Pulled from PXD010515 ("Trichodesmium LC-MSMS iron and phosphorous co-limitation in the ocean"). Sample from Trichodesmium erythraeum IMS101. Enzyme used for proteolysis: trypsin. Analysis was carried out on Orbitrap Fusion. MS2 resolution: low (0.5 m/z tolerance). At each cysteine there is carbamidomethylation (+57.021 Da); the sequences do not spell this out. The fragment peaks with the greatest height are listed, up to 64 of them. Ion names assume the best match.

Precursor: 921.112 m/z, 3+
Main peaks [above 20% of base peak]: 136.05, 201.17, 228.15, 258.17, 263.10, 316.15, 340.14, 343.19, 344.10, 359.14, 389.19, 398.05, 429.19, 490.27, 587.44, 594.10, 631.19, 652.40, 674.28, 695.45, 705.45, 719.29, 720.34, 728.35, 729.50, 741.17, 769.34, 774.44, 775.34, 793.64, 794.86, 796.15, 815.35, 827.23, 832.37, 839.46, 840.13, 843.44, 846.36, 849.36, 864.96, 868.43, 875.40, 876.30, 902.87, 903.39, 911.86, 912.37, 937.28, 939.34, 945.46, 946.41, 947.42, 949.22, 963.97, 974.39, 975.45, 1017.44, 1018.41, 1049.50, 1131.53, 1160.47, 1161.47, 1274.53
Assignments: y3 +NKK 389.19; y4 +T 490.27; y6 +TE 720.34; y7 +E 849.36; y9 +TV 1049.50; b2 +DF 263.10; b7 832.37; b8 +A 903.39; b9 +A 974.39; b10 +W 1160.47; b11 +N 1274.53; b12 2+ +Y 719.29; immonium Y 136.05; b9 13C 975.45; b10 13C 1161.47
Peptide: DFLVGHYAAWNYFQTVETETNKK 99%
Modifications: none
Formula: C128H181N31O38
Calculated monoisotopic mass: 2760.3184 Da
Matched intensity: 27%
Bonds covered: 12 of 22
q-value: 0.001
Taxon: Trichodesmium erythraeum
Order not shown by the fragments: D1-F2, L3-Y7, F13-Q14, T15-V16, T18-E19, N21-K23